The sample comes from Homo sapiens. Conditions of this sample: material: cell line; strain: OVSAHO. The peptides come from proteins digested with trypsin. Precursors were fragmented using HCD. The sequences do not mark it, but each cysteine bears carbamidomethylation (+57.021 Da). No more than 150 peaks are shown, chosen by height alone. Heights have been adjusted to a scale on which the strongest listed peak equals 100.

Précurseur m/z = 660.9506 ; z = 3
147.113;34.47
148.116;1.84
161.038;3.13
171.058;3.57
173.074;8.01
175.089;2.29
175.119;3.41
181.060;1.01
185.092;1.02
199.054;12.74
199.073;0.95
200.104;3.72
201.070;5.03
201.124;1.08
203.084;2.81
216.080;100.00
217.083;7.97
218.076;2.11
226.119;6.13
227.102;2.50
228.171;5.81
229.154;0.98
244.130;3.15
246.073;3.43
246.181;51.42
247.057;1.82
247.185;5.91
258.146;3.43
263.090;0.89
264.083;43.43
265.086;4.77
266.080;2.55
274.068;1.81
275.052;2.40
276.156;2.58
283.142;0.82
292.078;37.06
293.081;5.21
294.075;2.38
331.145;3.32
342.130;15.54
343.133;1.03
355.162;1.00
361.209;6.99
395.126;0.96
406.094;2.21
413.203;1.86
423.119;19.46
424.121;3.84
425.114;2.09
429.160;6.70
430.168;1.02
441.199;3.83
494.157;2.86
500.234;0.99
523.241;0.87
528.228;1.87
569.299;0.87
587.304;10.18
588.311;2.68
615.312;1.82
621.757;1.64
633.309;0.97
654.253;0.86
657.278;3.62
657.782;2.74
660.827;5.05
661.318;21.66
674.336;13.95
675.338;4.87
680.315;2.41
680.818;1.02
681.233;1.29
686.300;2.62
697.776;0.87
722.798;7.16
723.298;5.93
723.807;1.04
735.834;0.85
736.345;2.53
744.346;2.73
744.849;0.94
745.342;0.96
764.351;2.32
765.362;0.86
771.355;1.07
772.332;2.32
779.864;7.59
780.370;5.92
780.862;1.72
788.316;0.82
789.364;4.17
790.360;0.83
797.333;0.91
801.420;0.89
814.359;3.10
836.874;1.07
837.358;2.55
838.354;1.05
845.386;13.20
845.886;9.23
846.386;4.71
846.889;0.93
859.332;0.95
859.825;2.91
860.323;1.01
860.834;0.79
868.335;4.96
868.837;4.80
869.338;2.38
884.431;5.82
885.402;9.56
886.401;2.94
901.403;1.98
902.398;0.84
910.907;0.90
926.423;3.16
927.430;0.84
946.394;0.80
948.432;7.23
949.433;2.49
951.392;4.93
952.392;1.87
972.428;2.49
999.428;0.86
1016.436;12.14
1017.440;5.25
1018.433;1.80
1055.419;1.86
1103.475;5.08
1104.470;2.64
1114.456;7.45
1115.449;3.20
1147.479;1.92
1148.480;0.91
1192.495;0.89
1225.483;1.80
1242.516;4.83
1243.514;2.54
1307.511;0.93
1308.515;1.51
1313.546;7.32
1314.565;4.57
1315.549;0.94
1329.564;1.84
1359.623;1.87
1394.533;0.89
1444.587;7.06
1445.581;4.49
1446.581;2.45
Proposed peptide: CMMAQYNRHDSPEDVK (prob. 99%)
PTMs: only the fixed ones; Formula: C80H125N25O28S3; Calculated mass: 1979.8288 Da; Mass error: +0.6 ppm; Matched intensity: 50%; Protein: Stress-induced-phosphoprotein 1 (STIP1, P31948); Protein positions: 471-486; Species: Homo sapiens; Precursor neutral mass: 1979.830 Da; Order not shown by the fragments: Y6-R8, P12-E13
Fragment annotation: 246.18 is y_2, 264.08 is a_2, 292.08 is b_2, 147.11 is y_1, 423.12 is b_3, 342.13 is internal PED, 674.34 is y_6, 845.39 is y_14^2, 587.30 is y_5, 845.89 is y_14^2+i, 779.86 is y_13^2, 361.21 is y_3, 429.16 is internal DSPE, 780.37 is y_13^2+i, 247.19 is y_2+i, 228.17 is y_2-H2O, 293.08 is b_2+i, 868.34 is b_14^2, 675.34 is y_6+i, 868.84 is b_14^2+i, 265.09 is a_2+i, 846.39 is y_14^2+2i, 789.36 is y_7, 424.12 is b_3+i, 441.20 is internal PEDV, 200.10 is internal AQ, 331.15 is internal MAQ, 926.42 is y_8, 859.83 is b_14-NH3^2, 494.16 is b_4, 203.08 is internal MA, 744.35 is y_12^2, 588.31 is y_5+i, 227.10 is internal PE, 680.32 is y_11^2, 869.34 is b_14^2+2i, 772.33 is y_7-NH3, 175.09 is internal MA-CO, 1359.62 is y_11, 1055.42 is b_8, 148.12 is y_1+i, 274.07 is b_2-H2O, 836.87 is y_14-NH3^2, 771.36 is y_7-H2O, 343.13 is internal PED+i, 680.82 is y_11^2+i, 185.09 is internal SP, 860.32 is b_14-NH3^2+i, 229.15 is y_2-NH3, 395.13 is a_3, 859.33 is b_14-H2O^2, 744.85 is y_12^2+i, 846.89 is y_14^2+3i, 1307.51 is b_10, 910.91 is y_15^2, 263.09 is internal MM, 1394.53 is b_11, 523.24 is internal NRHD, 569.30 is y_5-H2O, 697.78 is b_11^2, 654.25 is b_10^2, 735.83 is y_12-NH3^2, 927.43 is y_8+i